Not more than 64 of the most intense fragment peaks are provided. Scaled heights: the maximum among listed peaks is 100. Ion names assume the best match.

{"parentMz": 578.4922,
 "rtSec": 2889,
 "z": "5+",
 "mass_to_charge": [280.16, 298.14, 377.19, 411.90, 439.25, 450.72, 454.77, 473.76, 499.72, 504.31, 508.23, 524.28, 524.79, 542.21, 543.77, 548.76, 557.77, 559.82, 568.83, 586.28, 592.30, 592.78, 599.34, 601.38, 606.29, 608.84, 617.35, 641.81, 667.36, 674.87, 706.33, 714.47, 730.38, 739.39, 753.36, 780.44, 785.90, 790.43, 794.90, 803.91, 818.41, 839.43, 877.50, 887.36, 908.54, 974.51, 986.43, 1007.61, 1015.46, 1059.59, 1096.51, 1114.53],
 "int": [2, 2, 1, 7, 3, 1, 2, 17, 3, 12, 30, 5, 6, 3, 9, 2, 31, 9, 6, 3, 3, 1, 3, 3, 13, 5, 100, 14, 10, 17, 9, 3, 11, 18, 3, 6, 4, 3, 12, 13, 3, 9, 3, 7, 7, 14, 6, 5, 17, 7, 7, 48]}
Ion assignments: y5 (601.38), y7 +H[Carbamidomethyl]L (908.54), y7++ (454.77), y8 +V (1007.61), y8++ (504.31), y9++ +E (568.83), y10++ +P (617.35), y10+++ (411.90), y11++ +D (674.87), y12++ +E (739.39), y13++ +E (803.91), y14++ +A (839.43), y15+++ +P (592.30), b5 (606.29), b6 +F (753.36), b6++ (377.19), b7++ +F (450.72), b8 +D (1015.46), b8++ (508.23), b9 +V (1114.53), b9++ (557.77), b11++ +PA (641.81), b12++ +E (706.33), y9-H2O++ (559.82), y10-NH3++ (608.84), y12-H2O++ (730.38), y13-H2O++ (794.90), b8-NH3++ (499.72), b9-H2O (1096.51), b9-H2O++ (548.76), internal-PAE (298.14), internal-PAEED (542.21)
Best match: KPQDHFFDVPAEEDPEVH[Carbamidomethyl]LGQLKR - likely; alternatively KPQDHFFDVPAEEDPEVHLGQLK[Carbamidomethyl]R - long shot
Same sequence; the site is what is uncertain.

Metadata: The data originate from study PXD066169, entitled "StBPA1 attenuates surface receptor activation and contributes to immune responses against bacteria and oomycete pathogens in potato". The specimen is from Solanum tuberosum. Sample details: material: recombinant protein (GST-StBPA) in vitro kinase reaction; treatment: MBP-StBAK1 kinase domain. The proteins had been digested by trypsin. Acquisition instrument: Q Exactive.